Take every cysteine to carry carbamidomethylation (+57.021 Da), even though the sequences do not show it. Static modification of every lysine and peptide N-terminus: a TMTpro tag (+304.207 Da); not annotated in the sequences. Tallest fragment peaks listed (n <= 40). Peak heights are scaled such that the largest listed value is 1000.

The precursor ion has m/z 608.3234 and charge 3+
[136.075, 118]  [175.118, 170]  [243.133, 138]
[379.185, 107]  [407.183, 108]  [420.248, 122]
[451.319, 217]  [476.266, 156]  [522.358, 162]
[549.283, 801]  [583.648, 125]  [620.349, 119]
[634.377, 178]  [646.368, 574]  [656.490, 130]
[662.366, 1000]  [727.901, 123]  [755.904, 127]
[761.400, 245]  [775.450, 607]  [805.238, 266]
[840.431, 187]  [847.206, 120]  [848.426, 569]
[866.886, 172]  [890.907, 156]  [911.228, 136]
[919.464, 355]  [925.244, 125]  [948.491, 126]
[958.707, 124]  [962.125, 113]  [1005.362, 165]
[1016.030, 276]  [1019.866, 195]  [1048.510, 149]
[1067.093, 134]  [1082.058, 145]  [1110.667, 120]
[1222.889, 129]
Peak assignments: y1 (175.118); EI internal (243.133); y4 (476.266); b2 (549.283); a3 (634.377); y6 (646.368); b3 (662.366); y7 (761.400); b4 (775.450); y8 (848.426); y9 (919.464); y10 (1048.510)
Ranked matches:
1) DEILEASDGIMVAR | 99%
Precursor mass error: +0.9 ppm
Explained intensity: 54%
Cleavages seen: 9 of 13
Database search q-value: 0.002
Organism: Homo sapiens

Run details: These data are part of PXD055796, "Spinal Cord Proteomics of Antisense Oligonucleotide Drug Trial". Species of origin: Homo sapiens. The sample: run type: fraction series; material: spinal cord tissue; extract: high-pH reversed-phase peptide fraction; fraction: 49. Proteolytic enzyme: trypsin. Measured on Orbitrap Astral (HCD).